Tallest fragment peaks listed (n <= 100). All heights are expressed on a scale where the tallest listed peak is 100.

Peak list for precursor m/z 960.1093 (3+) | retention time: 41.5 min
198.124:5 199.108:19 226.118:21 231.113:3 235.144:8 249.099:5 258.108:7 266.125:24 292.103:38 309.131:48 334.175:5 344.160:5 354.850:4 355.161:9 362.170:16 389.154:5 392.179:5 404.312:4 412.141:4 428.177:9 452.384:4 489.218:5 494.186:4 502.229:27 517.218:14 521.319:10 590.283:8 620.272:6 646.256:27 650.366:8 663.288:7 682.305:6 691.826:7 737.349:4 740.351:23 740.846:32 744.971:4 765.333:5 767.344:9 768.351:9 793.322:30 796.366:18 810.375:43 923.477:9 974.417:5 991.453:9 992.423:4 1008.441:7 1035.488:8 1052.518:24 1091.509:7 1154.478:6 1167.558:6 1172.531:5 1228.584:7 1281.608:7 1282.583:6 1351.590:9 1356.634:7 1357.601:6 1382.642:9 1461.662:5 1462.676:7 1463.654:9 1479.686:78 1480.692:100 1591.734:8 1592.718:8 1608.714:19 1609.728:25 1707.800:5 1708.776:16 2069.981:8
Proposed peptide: (+43.01)-HQPQEFPTYVEPTNDEIC(+57.02)EAFRK (confidence 0.99)
Molecular formula: C126H184N34O42S
Monoisotopic mass: 2877.3028 Da
Precursor error: +1.1 ppm
Matched intensity: 74%
Backbone bonds with an ion: 13 of 22
From protein: Vitamin D-binding protein (GC, P02774)
Protein's organism: Homo sapiens
Assignments: 198.124 QP-CO internal, 199.108 PT internal, 226.118 QP internal, 258.108 QE internal, 292.103 b2-NH3, 309.131 b2, 344.160 PTY-H2O internal, 355.161 PQE internal, 362.170 PTY internal, 389.154 b3-NH3, 392.179 YVE internal, 428.177 PTND internal, 502.229 PQEF internal, 517.218 b4-NH3, 521.319 y4, 590.283 PTYVE internal, 646.256 b5-NH3, 650.366 y5, 663.288 b5, 691.826 y11++, 740.351 y12++, 740.846 y12++ isotope, 793.322 b6-NH3, 796.366 y13-NH3++, 923.477 y7, 1008.441 b8, 1035.488 y8-NH3, 1052.518 y8, 1154.478 b9-NH3, 1167.558 y9, 1281.608 y10, 1357.601 b22-H2O++, 1382.642 y11, 1461.662 y12-H2O, 1462.676 y12-NH3, 1479.686 y12, 1480.692 y12 isotope, 1591.734 y13-NH3, 1608.714 y13, 1609.728 y13 isotope, 1707.800 y14

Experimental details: organism=Homo sapiens. Experimental condition: material: lung tissue; clinical group: adjacent non-tumor lung; method: label-free LC-MS/MS, Q Exactive, basic reversed-phase fractionation; fraction: bRPLC fraction 02. Proteins were proteolysed with trypsin. Frag. method: HCD.